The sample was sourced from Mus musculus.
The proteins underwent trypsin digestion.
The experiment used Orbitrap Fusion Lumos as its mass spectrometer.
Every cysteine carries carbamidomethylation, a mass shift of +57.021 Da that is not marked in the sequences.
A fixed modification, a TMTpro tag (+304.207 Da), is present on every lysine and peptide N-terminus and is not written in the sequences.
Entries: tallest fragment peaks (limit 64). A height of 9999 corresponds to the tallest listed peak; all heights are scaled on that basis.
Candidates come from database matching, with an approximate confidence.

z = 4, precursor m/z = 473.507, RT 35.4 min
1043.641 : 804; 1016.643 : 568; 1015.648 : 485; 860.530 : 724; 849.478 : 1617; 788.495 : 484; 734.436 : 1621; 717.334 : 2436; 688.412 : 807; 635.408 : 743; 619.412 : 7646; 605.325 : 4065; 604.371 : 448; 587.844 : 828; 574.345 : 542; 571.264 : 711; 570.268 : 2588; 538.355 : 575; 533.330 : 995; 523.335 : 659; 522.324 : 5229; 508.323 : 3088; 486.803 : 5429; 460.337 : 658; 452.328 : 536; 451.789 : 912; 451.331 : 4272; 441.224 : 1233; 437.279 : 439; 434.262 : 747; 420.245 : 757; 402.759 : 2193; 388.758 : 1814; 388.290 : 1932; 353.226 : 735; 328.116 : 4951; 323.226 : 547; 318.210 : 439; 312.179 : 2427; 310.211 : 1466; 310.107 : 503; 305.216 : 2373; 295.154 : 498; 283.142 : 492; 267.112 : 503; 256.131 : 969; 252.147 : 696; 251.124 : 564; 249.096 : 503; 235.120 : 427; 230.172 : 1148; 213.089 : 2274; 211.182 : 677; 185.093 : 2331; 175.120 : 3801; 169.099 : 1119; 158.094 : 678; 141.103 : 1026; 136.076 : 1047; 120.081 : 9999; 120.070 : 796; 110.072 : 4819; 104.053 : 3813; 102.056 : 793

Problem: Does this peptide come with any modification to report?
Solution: No modifications to list.

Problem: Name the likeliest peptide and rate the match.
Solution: RPFVPAAMFEEHR
Probability correct: 99%
Runners-up: n/a

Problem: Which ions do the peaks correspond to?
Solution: imm(E) (102.06); imm(M) (104.05); imm(H) (110.07); imm(F) (120.08); PA-CO internal (141.10); y1-NH3 (158.09); PA internal (169.10); y1 (175.12); EH internal (267.11); y2-NH3 (295.15); cleaved tag (305.22); y2 (312.18); b3 2+ (353.23); b4 2+ (402.76); y3 (441.22); b6 2+ (486.80); b7 2+ (522.32); y4 (570.27); b8 2+ (587.84); b3-NH3 (688.41); y5 (717.33); a7 (1015.65); a7 isotope (1016.64); b7 (1043.64)

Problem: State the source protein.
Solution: GATOR2 complex protein WDR24 (Wdr24, Q8CFJ9), residues 285 to 297.

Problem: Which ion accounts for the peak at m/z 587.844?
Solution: The signal at m/z 587.844 is annotated b8 2+: the first 8 residues (RPFVPAAM), charge 2+.

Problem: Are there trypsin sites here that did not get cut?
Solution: Zero.